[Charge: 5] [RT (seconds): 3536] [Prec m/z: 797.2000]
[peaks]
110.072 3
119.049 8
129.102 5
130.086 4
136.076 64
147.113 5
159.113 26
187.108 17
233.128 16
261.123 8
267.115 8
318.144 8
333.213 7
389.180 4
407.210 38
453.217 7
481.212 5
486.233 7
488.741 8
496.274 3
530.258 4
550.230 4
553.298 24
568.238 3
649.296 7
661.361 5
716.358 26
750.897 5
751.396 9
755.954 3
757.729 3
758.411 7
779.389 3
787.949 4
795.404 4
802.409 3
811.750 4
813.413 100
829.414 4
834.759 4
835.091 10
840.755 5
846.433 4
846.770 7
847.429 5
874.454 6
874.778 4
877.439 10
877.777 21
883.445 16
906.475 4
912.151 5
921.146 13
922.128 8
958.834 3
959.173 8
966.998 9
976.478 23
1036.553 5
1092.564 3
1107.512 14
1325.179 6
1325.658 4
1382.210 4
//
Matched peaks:
ion	m/z
y(1) +K	147.113
y(3) +SV	333.213
y(4) +Y	496.274
y(5) +G	553.298
y(6) +Y	716.358
y(7) +P	813.413
y(7)^2	407.210
y(8) +Y	976.478
y(8)^2	488.741
y(9) +M	1107.512
b(2) +SV	187.108
b(6)	661.361
b(13)^2	750.897
b(17)^2	966.998
b(21)^3	811.750
b(22)^3 +S	840.755
b(25)^3 +Q(+0.98)LL	959.173
y(1)-H2O	129.102
y(1)-NH3	130.086
y(7)-H2O	795.404
b(5)-H2O	530.258
b(9)-H2O	1036.553
a(2)	159.113
int YP-CO	233.128
int YP	261.123
int PYG	318.144
int PYGYS	568.238
Imm-H	110.072
Imm-Y	136.076
Ranking:
  SVVDFIQKHGNFKGFIDLHSYSQ(+0.98)LLMYPYGYSVK (confidence 35%)
  SVVDFIQKHGN(+0.98)FKGFIDLHSYSQLLMYPYGYSVK (confidence 30%)
  SVVDFIQ(+0.98)KHGNFKGFIDLHSYSQLLMYPYGYSVK (confidence 10%)
  SVVDFIQKHGNFKGFIDLHSYSQLLMYPYGYSVK as its M+1 isotope (confidence 10%)
Source protein: Carboxypeptidase A4 (CPA4, Q9UI42)
Protein positions: 290-323
Species: Homo sapiens

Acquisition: Species of origin: Homo sapiens. The peptides come from proteins digested with trypsin. Fragmentation type: HCD.